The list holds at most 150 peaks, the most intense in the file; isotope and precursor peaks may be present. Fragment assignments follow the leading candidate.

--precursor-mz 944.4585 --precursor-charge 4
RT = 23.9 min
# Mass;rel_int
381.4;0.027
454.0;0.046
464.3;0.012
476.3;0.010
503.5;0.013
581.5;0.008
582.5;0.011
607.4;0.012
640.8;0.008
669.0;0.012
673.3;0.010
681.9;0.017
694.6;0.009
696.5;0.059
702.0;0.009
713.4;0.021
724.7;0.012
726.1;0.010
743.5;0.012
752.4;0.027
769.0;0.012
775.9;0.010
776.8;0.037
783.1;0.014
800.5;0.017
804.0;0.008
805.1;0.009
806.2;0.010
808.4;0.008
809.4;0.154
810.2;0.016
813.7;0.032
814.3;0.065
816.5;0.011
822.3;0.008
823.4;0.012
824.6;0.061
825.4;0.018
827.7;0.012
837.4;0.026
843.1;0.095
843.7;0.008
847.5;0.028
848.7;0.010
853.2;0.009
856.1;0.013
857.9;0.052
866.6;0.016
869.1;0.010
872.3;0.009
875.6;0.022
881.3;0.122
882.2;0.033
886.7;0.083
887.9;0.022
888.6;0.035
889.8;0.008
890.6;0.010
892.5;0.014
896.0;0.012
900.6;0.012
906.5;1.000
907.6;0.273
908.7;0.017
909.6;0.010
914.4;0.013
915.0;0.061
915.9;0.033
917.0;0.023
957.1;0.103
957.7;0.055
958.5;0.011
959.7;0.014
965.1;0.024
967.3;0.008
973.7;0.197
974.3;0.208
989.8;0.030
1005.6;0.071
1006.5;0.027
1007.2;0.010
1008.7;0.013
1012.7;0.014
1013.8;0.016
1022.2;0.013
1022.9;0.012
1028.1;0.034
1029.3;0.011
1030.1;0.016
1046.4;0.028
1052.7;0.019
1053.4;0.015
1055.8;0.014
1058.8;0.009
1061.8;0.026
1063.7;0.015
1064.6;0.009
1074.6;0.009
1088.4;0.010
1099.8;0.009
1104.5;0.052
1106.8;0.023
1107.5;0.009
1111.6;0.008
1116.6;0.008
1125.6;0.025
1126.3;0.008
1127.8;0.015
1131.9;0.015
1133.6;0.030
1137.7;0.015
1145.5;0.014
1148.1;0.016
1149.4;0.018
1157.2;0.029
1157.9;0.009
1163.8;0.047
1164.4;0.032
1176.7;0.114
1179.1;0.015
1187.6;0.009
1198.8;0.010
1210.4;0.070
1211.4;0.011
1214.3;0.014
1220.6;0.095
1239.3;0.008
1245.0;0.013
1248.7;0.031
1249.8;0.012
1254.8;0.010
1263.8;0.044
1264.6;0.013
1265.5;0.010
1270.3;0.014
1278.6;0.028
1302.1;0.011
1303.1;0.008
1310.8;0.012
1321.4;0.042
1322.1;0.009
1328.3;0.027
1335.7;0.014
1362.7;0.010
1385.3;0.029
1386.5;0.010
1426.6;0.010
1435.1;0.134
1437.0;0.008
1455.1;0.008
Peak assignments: 809.4 (y(7)) | 906.5 (y(8) +P) | 1005.6 (y(9) +V) | 1133.6 (y(10) +Q) | 1248.7 (y(11) +D) | 915.0 (y(17)^2) | 973.7 (b(17)^2) | 1220.6 (b(22)^2) | 1263.8 (b(23)^2 +S) | 843.1 (b(23)^3) | 881.3 (b(24)^3 +D) | 1435.1 (b(26)^2 +QV) | 957.1 (b(26)^3) | 1176.7 (b(32)^3) | 907.6 (y(8)+i) | 1249.8 (y(11)+i)
Likeliest peptide: TLDPEHKGQQGVQREEIPPADLSDQVPDTESETK at M+1
Conf.: 0.75
Also possible: n/a

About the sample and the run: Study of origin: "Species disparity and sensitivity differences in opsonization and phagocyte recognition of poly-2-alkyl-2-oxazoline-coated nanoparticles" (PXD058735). The study compares how serum proteins from mouse, pig and human coat (opsonize) polystyrene nanoparticles carrying poly-2-methyl-2-oxazoline or poly-2-ethyl-2-oxazoline, and how this affects uptake by phagocytes. Nanoparticle-bound proteins were identified by label-free, TMT and gel-band proteomics under conditions such as divalent cations, chelators or GlcNAc. Only one run is deposited. Proteins were subjected to digestion with trypsin. Spectra were recorded on LTQ Orbitrap using CID fragmentation. Fragment m/z values are accurate only to about 0.5.